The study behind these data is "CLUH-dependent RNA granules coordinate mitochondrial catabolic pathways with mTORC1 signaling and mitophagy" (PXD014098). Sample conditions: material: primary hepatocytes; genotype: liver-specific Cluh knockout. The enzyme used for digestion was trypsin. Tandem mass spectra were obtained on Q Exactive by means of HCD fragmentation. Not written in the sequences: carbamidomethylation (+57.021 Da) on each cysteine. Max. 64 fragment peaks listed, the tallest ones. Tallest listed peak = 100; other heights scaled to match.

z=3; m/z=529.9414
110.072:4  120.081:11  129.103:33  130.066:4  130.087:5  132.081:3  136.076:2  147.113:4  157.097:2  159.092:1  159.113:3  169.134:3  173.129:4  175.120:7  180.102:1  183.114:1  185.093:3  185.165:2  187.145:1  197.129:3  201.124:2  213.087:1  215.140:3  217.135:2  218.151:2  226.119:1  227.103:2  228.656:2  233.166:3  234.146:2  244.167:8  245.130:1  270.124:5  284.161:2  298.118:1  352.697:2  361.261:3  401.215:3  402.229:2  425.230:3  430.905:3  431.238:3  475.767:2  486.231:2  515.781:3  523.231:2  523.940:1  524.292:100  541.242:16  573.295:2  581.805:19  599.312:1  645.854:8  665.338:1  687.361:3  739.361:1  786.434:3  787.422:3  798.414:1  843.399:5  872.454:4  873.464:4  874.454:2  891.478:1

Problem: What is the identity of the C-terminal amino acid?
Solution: Arginine, symbol R.

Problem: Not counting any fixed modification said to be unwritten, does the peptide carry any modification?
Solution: The answer is yes: cyclisation to pyroglutamate on the N-terminus.

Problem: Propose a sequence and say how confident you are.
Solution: [Gln->pyro-Glu]-QWKDPFVFRPER (confidence 0.99)

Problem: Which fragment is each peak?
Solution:
120.08 → immonium F
159.09 → immonium W
175.12 → y(1)
185.09 → internal-DP-CO
213.09 → internal-DP
217.14 → internal-PF-CO
227.10 → internal-PE
245.13 → internal-PF
270.12 → a(2)
298.12 → b(2)
352.70 → y(5) 2+
401.22 → y(3)
402.23 → y(6) 2+
430.91 → y(10) 3+
431.24 → y(10) 3+ 13C
475.77 → y(7) 2+
515.78 → y(8)-NH3 2+
523.23 → b(4)-H2O
523.94 → precursor-H2O 3+
524.29 → y(8) 2+
541.24 → b(4)
573.30 → y(9)-NH3 2+
581.81 → y(9) 2+
645.85 → y(10) 2+
687.36 → y(5)-NH3
786.43 → y(6)-NH3